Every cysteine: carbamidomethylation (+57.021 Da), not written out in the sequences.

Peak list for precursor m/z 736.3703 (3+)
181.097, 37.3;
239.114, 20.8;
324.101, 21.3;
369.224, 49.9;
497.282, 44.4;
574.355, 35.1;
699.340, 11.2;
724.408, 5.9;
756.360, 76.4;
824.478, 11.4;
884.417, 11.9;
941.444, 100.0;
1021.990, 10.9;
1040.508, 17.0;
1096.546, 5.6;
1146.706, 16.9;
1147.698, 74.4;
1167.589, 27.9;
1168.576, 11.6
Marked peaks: y3 +PPR = 369.224, y4 +Q = 497.282, y6 +SD = 699.340, y7 +G = 756.360, y8 +Q = 884.417, y9 +G = 941.444, y10 +V = 1040.508, b10 = 1096.546, b11 +A = 1167.589
Peptide candidates:
- IKDLGMGAFYAVGQGSDQPPR 90%
Modifications: none | Molecular formula: C97H151N27O30S | Precursor mass error: +2.3 ppm | Cleavages seen: 8 of 20 | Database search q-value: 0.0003 | From protein: Probable cytosol aminopeptidase (pepA, Q88P73) | Measured neutral mass: 2206.089 Da | Residues the ladder does not order: I1-Y10, S16-D17, P19-R21

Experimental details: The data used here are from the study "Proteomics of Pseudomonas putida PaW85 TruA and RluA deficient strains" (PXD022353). Organism(s): Pseudomonas putida KT2440. Cells grown in M9 glucose + casamino acids to mid-log (OD580 ~1.0); whole-cell proteome trypsin digested; label-free LC-MS/MS on Agilent 1200 nanoLC with LTQ Orbitrap XL; MaxQuant/Perseus quantification. Sample conditions: strain: PaW85 (KT2440 isogenic); material: whole cells; genotype: truA deletion; medium: M9 glucose + casamino acids; time: mid-log phase. The proteins were cleaved with trypsin. Which instrument? LTQ Orbitrap XL.